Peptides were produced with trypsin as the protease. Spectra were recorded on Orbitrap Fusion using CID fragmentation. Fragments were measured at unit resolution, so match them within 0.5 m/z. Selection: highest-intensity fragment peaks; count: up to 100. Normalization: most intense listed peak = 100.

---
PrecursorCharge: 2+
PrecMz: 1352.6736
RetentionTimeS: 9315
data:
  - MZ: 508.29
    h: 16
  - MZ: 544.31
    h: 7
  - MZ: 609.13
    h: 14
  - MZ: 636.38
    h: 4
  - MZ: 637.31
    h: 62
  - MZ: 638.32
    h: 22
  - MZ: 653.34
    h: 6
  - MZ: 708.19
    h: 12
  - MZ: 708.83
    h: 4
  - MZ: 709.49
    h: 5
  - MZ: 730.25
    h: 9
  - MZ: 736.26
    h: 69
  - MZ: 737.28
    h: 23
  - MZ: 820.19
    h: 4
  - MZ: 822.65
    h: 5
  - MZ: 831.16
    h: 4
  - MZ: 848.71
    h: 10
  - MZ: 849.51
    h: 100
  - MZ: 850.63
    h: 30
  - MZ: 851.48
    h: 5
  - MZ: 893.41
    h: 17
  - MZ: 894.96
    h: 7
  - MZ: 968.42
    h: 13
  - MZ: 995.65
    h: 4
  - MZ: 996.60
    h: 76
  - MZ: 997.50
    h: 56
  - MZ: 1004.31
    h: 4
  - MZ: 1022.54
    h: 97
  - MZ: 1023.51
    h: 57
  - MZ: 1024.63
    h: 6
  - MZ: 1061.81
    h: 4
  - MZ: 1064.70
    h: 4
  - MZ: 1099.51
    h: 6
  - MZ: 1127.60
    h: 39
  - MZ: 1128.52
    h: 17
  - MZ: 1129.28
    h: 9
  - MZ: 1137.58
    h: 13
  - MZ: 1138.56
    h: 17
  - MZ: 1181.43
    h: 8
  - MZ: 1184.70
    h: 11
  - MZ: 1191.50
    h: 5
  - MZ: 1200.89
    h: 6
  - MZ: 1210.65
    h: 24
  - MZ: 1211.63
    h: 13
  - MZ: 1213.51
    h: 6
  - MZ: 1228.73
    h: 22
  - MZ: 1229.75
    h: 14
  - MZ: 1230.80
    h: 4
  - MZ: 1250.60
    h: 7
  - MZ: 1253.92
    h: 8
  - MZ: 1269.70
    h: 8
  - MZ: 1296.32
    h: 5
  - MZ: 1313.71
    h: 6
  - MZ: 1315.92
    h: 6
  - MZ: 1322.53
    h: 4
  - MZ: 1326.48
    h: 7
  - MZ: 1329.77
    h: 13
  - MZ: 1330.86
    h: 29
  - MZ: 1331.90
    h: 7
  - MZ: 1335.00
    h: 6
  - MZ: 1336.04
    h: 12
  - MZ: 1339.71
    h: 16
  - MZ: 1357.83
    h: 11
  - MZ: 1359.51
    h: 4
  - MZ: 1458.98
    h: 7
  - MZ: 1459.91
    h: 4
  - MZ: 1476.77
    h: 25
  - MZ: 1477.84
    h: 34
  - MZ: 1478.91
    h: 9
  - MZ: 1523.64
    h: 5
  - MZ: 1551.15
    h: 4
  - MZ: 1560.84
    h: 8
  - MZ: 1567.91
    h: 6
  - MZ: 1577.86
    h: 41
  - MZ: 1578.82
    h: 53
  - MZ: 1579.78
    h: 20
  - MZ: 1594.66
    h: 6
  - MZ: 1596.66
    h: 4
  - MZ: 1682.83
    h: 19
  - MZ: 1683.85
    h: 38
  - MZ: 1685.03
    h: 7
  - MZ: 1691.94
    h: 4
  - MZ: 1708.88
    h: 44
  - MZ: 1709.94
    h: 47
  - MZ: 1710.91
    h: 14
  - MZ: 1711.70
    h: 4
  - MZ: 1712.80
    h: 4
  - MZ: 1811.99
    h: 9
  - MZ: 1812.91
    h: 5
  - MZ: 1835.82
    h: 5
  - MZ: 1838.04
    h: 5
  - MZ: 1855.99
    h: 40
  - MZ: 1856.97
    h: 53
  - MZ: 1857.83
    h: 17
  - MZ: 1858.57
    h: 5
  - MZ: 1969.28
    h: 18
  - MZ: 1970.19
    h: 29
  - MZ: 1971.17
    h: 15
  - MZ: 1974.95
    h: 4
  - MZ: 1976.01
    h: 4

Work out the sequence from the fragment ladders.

The neutral mass of the precursor (m/z 1352.6736, 2+) is 2703.333 Da.

From the C-terminus, the y series, with water plus one proton (19.018) as its origin:
y 544.31: +525.29 = unidentified residues
y 893.41: +349.10 = possibly W + Y
y 1022.54: +129.13 = E
y 1137.58: +115.04 = D
y 1250.60: +113.02 = L/I
y 1476.77: +226.17 = possibly E + P, or L/I + L/I
y 1577.86: +101.09 = T
y 1708.88: +131.02 = M
y 1855.99: +147.11 = F
Gap between the last y ion and the whole peptide (MH+): 848.35 = unidentified residues

b ladder, starting at 1.007 for a proton, read from the N-terminus:
b2 508.29: +507.28 = possibly D + Y, or F + M, or M + M(+15.99), after taking off the terminal +229.16
b3 637.31: +129.02 = E
b4 736.26: +98.95 = V
b5 849.51: +113.25 = L/I
b6 996.60: +147.09 = F
b7 1127.60: +131.00 = M
b8 1228.73: +101.13 = T
b9 1357.83: +129.10 = E
b11 1567.91: +210.08 = possibly L/I + P
b12 1682.83: +114.92 = D
b13 1811.99: +129.16 = E
b14 1974.95: +162.96 = Y

b 1357.83 plus y 1250.60 differs from the neutral mass plus two protons by 96.92 = P
b 1974.95 plus y 544.31 differs from the neutral mass plus two protons by 186.09 = possibly W, or A + D, or E + G, or S + V

Putting the steps together: [gap 507.28]EVLFMTEPLDEY[gap 186.09][gap 525.29]. This is not a full sequence. L stands for leucine or isoleucine, which have the same mass.

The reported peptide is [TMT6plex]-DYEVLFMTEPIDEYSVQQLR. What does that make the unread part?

507.28 Da is [TMT6plex]-DY, whose residues add up to 507.253.
186.09 Da is SV, whose residues add up to 186.100.
525.29 Da is QQLR, whose residues add up to 525.302.
Calculated mass 2703.330 Da; observed 2703.333 Da.

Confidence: 99%
Peak identities: b2 (508.29); y4 (544.31); b3 (637.31); b3 M+1 (638.32); b4 (736.26); b4 M+1 (737.28); b5 (849.51); b5 M+1 (850.63); y7 (893.41); b6 (996.60); b6 M+1 (997.50); y8 (1022.54); y8 M+1 (1023.51); b7 (1127.60); b7 M+1 (1128.52); y9 (1137.58); b8-H2O (1210.65); b8-H2O M+1 (1211.63); b8 (1228.73); b8 M+1 (1229.75); y10 (1250.60); y11-H2O or a9 (1329.77); b9-H2O (1339.71); b9 (1357.83); y12 (1476.77); y13-NH3 (1560.84); b11 (1567.91); y13 (1577.86); b12 (1682.83); y14-NH3 (1691.94); y14 (1708.88); y14 M+1 (1709.94); b13 (1811.99); b13 M+1 (1812.91); y15-H2O (1838.04); y15 (1855.99); y15 M+1 (1856.97); b14 (1974.95); b14 M+1 (1976.01)